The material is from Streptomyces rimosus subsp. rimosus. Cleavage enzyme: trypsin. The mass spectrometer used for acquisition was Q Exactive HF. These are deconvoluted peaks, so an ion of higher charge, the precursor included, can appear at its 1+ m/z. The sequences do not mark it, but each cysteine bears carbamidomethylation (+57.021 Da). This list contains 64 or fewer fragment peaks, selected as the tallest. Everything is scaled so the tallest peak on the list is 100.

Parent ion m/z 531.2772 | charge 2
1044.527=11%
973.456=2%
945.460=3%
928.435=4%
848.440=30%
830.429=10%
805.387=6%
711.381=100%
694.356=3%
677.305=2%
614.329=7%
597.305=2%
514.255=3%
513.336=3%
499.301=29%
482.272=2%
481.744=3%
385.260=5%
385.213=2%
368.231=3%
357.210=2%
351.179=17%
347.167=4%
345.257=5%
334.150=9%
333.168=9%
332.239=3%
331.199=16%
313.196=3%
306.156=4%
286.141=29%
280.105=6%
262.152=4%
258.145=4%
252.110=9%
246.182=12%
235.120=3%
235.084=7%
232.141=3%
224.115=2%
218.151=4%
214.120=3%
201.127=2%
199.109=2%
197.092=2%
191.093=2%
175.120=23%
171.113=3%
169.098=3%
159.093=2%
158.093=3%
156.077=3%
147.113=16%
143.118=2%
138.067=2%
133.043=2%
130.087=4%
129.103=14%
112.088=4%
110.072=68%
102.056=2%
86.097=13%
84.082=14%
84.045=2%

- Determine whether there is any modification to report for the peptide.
  No modification to report.

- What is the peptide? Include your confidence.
  VNHPDNPLR (confidence 99%)

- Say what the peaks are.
  - 86.097: immonium L/I
- 110.072: immonium H
- 112.088: immonium R-NH3
- 158.093: y1-NH3
- 175.120: y1
- 197.092: b2-NH3
- 214.120: b2
- 224.115: internal NH-CO
- 235.120: internal HP
- 252.110: internal NH
- 333.168: b3-H2O
- 334.150: b3-NH3
- 351.179: b3
- 368.231: y3-NH3
- 385.260: y3
- 481.744: y8²⁺
- 482.272: y4-NH3
- 499.301: y4
- 597.305: y5-NH3
- 614.329: y5
- 677.305: b6
- 694.356: y6-NH3
- 711.381: y6
- 830.429: y7-H2O
- 848.440: y7
- 945.460: y8-NH3

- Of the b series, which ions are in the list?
  b2, b3 and b6.